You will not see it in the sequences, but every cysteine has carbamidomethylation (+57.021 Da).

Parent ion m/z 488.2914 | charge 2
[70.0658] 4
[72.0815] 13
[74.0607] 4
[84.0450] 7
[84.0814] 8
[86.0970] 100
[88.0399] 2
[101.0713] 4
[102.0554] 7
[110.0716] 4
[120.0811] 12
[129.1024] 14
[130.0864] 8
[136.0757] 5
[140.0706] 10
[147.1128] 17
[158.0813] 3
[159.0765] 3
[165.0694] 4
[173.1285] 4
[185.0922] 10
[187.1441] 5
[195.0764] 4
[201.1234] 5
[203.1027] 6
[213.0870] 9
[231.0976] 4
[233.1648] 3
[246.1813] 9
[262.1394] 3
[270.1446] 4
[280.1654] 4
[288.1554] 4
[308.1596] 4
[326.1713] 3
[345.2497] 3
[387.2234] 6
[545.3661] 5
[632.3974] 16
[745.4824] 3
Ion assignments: 72.0815 [Imm-V], 74.0607 [Imm-T], 84.0450 [Imm-E-H2O], 84.0814 [Imm-K-NH3], 86.0970 [Imm-L/I], 102.0554 [a1], 129.1024 [y1-H2O], 130.0864 [y1-NH3], 147.1128 [y1], 173.1285 [internal-IS-CO], 201.1234 [internal-IS], 203.1027 [a2], 213.0870 [b2-H2O], 231.0976 [b2], 246.1813 [y2], 270.1446 [internal-ISS-H2O], 288.1554 [internal-ISS], 326.1713 [b3-H2O], 345.2497 [y3], 387.2234 [internal-SSLV], 545.3661 [y5], 632.3974 [y6], 745.4824 [y7]
Peptide matches:
1. ETISSLVVK | near certain
PTMs: none | Molecular formula: C43H78N10O15 | Matched intensity: 76% | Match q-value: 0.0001 | Protein: Protein-export protein SecB (secB, B6EN68) | Stretches of unproven order: E1-T2, S5-L6

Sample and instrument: The sample is from Aliivibrio salmonicida LFI1238. Experimental condition: strain: LFI1238; medium: minimal medium with 1% beta-chitin as sole carbon source; time: mid-exponential phase. Enzyme used for proteolysis: trypsin. Fragmentation by HCD; spectra measured on Q Exactive.